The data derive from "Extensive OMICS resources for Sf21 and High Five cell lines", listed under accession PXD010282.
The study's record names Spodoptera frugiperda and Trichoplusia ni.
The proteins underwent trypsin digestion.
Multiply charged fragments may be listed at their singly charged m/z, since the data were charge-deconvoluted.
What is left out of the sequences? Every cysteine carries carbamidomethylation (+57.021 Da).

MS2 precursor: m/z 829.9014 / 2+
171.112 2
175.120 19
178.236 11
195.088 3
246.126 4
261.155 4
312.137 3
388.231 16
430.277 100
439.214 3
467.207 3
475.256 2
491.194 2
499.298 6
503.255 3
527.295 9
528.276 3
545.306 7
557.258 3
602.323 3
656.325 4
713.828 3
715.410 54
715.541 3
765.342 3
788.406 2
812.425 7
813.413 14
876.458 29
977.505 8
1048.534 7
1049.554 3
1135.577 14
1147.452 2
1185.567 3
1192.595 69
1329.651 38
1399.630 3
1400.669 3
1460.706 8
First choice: TPMHGSATPIYDVGGR
Assignment confidence: 0.99
Formula: C71H111N21O23S | Calculated monoisotopic mass: 1657.7882 Da | Precursor mass error: +0.0 ppm | Observed mass: 1657.788 Da
Ions assigned:
171.112 2 a2
175.120 19 y1
178.236 11 ?
195.088 3 internal HG
246.126 4 ?
261.155 4 ?
312.137 3 b3-H2O
388.231 16 y4
430.277 100 ?
439.214 3 a4
467.207 3 b4
475.256 2 internal TPIY
491.194 2 ?
499.298 6 ?
503.255 3 y5
527.295 9 ?
528.276 3 ?
545.306 7 ?
557.258 3 ?
602.323 3 ?
656.325 4 y13-H2O^2
713.828 3 ?
715.410 54 ?
715.541 3 ?
765.342 3 b8-H2O
788.406 2 ?
812.425 7 ?
813.413 14 ?
876.458 29 y8
977.505 8 y9
1048.534 7 y10
1049.554 3 ?
1135.577 14 y11
1147.452 2 ?
1185.567 3 ?
1192.595 69 y12
1329.651 38 y13
1399.630 3 ?
1400.669 3 ?
1460.706 8 y14